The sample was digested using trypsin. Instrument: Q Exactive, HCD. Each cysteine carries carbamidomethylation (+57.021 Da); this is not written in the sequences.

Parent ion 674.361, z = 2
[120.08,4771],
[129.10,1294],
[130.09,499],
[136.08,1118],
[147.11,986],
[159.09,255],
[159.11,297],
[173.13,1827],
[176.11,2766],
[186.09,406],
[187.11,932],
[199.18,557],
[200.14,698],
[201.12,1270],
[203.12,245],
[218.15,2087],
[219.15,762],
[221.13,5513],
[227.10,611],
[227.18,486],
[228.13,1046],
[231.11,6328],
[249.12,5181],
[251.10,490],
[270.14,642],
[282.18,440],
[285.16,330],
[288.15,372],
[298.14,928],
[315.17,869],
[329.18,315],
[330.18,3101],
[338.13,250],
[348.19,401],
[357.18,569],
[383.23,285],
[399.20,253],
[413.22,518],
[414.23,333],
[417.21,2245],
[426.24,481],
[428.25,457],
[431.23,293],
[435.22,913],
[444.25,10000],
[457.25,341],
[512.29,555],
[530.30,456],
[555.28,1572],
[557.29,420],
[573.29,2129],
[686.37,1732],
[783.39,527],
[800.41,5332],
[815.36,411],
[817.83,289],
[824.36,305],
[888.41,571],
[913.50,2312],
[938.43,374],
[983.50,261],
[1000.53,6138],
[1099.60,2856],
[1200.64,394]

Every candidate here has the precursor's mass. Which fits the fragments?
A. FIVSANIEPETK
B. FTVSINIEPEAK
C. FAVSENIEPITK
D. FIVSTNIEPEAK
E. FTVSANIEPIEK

B. Matched b and y ions per candidate: 2 for A, 14 for B, 2 for C, 7 for D and 9 for E.

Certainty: secure, 99%
Fragment ions:
- imm. F, 120.08
- y1-H2O, 129.10
- y1-NH3, 130.09
- y1, 147.11
- internal VS-CO, 159.11
- internal VS, 187.11
- y2-H2O, 200.14
- y2-NH3, 201.12
- y2, 218.15
- a2, 221.13
- internal EP, 227.10
- internal IN, 228.13
- b2-H2O, 231.11
- b2, 249.12
- internal TVS-H2O, 270.14
- internal TVS, 288.15
- internal PEA, 298.14
- internal SIN, 315.17
- y3-H2O, 329.18
- b3-H2O, 330.18
- b3, 348.19
- internal NIE, 357.18
- b4-H2O, 417.21
- y4-H2O, 426.24
- internal SINI, 428.25
- b4, 435.22
- y4, 444.25
- y8²⁺, 457.25
- b5-H2O, 530.30
- y5-H2O, 555.28
- y5, 573.29
- y6, 686.37
- y7-NH3, 783.39
- y7, 800.41
- y8, 913.50
- y9, 1000.53
- y10, 1099.60
- y11, 1200.64